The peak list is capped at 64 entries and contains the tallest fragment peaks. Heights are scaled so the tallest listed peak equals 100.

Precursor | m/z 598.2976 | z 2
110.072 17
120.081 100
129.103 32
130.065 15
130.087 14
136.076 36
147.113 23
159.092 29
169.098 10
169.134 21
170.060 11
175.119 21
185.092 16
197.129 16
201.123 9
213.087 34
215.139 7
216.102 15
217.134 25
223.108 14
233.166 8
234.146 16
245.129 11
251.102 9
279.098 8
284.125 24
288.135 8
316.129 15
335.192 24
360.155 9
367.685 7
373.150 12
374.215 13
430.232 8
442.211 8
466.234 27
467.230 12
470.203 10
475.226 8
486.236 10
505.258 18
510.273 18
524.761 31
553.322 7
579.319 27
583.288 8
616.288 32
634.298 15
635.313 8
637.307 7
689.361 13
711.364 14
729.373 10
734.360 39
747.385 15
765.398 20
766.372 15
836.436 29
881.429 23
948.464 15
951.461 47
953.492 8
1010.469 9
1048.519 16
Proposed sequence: FPDAWLMTSK
P(correct): 0.99
Modifications: none; Elemental formula: C56H82N12O15S; Calculated mass: 1194.5743 Da; Error: +5.3 ppm; Bond coverage: 9 of 9; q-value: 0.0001; From protein: PMS1 protein homolog 1 (PMS1, P54277); Organism: Homo sapiens; Neutral mass: 1194.581 Da
What each peak is: 120.081 (imm F), 129.103 (y1-H2O), 130.087 (y1-NH3), 147.113 (y1), 159.092 (imm W), 185.092 (int PD-CO), 213.087 (int PD), 217.134 (a2), 234.146 (y2), 245.129 (b2), 284.125 (int PDA), 335.192 (y3), 360.155 (b3), 373.150 (int DAW), 466.234 (y4), 467.230 (y8-H2O(2+)), 470.203 (int PDAW), 486.236 (int DAWL), 524.761 (y9(2+)), 579.319 (y5), 583.288 (int PDAWL), 747.385 (y6-H2O), 765.398 (y6), 836.436 (y7), 951.461 (y8), 1048.519 (y9)
Probably co-isolated: WEFPNFNSR [z=2] - 175.119 (y1), 316.129 (b2), 637.307 (y5), 734.360 (y6), 881.429 (y7), 1010.469 (y8)

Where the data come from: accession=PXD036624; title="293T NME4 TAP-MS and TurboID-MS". Taxonomy: Homo sapiens. Conditions of this sample: strain: HEK293T; material: cells; treatment: bait: NME4. The digest was prepared with trypsin. Precursors were fragmented using HCD; instrument: Q Exactive HF.